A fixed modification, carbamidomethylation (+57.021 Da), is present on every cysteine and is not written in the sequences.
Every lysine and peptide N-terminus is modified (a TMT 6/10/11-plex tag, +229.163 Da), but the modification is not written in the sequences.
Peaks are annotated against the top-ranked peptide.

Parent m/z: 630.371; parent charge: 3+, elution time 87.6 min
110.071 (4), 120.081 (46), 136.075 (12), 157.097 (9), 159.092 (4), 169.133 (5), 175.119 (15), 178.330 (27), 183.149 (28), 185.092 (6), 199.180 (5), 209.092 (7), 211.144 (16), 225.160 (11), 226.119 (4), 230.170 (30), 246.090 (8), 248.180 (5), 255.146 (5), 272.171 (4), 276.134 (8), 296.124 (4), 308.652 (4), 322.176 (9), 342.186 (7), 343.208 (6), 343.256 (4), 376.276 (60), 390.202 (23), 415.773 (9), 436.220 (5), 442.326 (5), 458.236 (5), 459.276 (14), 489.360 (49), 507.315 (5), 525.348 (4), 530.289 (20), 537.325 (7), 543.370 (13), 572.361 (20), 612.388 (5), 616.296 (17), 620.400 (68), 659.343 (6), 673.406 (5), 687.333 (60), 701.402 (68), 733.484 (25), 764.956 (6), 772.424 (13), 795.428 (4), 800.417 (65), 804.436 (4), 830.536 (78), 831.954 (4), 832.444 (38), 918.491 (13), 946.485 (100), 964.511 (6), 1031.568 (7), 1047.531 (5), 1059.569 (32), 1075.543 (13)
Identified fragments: y1 +K 376.276, y2 +I 489.360, y3 +M 620.400, y4 +L 733.484, y5 +P 830.536, y5++ 415.773, b2 +TQ 459.276, b3 +L 572.361, b4 +E 701.402, b5 +M 832.444, b6 +N 946.485, b7 +L 1059.569, a4 673.406, a6 918.491, a7 1031.568, LP-CO internal 183.149, LP internal 211.144, MN internal 246.090, PLM internal 342.186, cleaved tag 230.170
First choice: TQLEMNLPLMIK
Certainty: confident
Calculated monoisotopic mass: 1888.0932 Da
Intensity explained: 58%
Protein match: Nesprin-2 (SYNE2, Q8WXH0)

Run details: The material is from Homo sapiens. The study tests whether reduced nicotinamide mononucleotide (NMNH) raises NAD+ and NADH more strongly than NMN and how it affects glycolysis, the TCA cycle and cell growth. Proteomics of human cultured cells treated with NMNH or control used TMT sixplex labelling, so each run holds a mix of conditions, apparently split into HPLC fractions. The sample: material: cultured cells. The proteins had been digested by trypsin. Instrument: Orbitrap Fusion Lumos, HCD.